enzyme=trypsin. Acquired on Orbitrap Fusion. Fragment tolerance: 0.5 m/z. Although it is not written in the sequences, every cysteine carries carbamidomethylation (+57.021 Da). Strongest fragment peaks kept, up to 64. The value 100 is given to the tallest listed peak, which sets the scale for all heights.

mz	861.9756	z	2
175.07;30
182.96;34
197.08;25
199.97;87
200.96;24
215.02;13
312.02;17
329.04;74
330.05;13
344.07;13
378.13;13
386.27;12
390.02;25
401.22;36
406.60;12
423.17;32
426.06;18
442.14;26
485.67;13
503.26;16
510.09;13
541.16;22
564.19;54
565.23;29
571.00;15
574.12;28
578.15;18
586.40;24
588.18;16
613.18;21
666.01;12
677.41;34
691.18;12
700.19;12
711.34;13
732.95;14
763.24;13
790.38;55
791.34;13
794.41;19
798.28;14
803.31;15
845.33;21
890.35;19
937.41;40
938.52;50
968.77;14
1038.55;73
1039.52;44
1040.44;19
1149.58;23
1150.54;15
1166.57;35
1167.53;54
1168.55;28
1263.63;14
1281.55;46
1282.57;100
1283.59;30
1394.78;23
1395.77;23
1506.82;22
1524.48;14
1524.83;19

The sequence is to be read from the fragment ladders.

The precursor appears at m/z 861.9756 with charge 2+; its neutral mass is 1721.937 Da.

y series, reading in from the C-terminus, initial value water plus a proton (19.018):
y1 175.07: +156.05 = R
y3 401.22: +226.15 = a gap consistent with E + P, or L/I + L/I
y4 564.19: +162.97 = Y
y5 677.41: +113.22 = L/I
y6 790.38: +112.97 = L/I
y7 937.41: +147.03 = F
y8 1038.55: +101.14 = T
y9 1166.57: +128.02 = K/Q
y10 1281.55: +114.98 = D
y11 1394.78: +113.23 = L/I
From the final y ion to the full peptide (MH+): 328.16 = a gap, not read here

Starting from a proton (1.007), the b series reads from the N-terminus:
b2 199.97: +198.96 = a gap consistent with A + K/Q
b3 329.04: +129.07 = E
b4 442.14: +113.10 = L/I

That gives [198.96 Da]ELD(K/Q)TFLLY[226.15 Da]R; these steps do not settle the rest. Read L as L or I.

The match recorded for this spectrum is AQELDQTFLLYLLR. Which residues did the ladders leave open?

AQ weighs 199.096, for the gap of 198.96.
LL weighs 226.168, for the gap of 226.15.
Calculated mass 1721.935 Da; observed 1721.937 Da.

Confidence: 99%
Explained peaks: [(175.07, "y1"), (182.96, "b2-NH3"), (199.97, "b2"), (312.02, "b3-NH3"), (329.04, "b3"), (401.22, "y3"), (442.14, "b4"), (564.19, "y4"), (677.41, "y5"), (790.38, "y6"), (791.34, "y6 iso1"), (937.41, "y7"), (1038.55, "y8"), (1039.52, "y8 iso1"), (1149.58, "y9-NH3"), (1150.54, "y9-NH3 iso1"), (1166.57, "y9"), (1263.63, "y10-H2O"), (1281.55, "y10"), (1394.78, "y11"), (1395.77, "y11 iso1")]